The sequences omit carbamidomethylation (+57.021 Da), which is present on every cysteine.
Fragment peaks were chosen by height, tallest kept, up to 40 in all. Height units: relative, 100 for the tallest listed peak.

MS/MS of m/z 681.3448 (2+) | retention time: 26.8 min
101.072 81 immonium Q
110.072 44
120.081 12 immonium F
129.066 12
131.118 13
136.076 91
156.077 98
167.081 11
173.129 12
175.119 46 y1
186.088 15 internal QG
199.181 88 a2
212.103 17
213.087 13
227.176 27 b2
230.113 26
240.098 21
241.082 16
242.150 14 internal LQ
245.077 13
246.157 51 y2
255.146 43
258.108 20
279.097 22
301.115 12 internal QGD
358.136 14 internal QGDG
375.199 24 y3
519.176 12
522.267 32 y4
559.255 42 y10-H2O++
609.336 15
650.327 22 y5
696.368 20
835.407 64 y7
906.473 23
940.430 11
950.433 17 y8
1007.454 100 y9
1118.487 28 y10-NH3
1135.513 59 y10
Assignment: ILQGDGQQFEAR
Confidence: secure
PTMs: none; Molecular formula: C58H92N18O20; Calculated monoisotopic mass: 1360.6735 Da; Mass error: +1.1 ppm; Bonds covered: 9 of 11; Observed mass: 1360.675 Da; Order taken from the database: G6-Q7

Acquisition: Proteins were digested with trypsin. Fragmentation method: HCD.